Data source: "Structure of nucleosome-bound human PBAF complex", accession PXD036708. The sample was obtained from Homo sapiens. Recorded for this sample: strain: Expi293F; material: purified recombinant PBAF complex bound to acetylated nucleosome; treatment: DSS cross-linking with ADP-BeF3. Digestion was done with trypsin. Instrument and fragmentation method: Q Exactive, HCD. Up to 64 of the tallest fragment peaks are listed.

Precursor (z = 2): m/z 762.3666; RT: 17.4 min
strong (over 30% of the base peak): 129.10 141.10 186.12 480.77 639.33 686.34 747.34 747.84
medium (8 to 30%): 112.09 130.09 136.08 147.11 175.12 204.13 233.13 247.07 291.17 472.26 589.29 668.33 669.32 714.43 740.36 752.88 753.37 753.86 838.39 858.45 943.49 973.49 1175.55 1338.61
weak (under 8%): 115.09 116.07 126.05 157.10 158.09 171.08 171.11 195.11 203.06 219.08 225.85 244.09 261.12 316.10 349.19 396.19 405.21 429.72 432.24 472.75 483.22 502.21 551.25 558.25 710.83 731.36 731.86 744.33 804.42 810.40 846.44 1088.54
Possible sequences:
  K[+57.0215]YSDSSLPPSNSGK | 80%
  [+57.0215]-KYSDSSLPPSNSGK | 10%
Positional isomers that this scan does not fully resolve.
Precursor neutral mass: 1522.719 Da
Identified fragments for the first candidate:
- y1, 147.11
- y2, 204.13
- y3, 291.17
- y4, 405.21
- y6, 589.29
- y7, 686.34
- y10, 973.49
- y12, 1175.55
- y13, 1338.61
- b2, 349.19
- b4, 551.25
- b7, 838.39
- y1-H2O, 129.10
- y1-NH3, 130.09
- y2-H2O, 186.12
- y7-H2O, 668.33
- y7-NH3, 669.32
- a7, 810.40
- parent-H2O++, 753.37
- parent-NH3++, 753.86
- int. PPSN, 396.19
- int. PPSNS, 483.22
- imm(Y), 136.08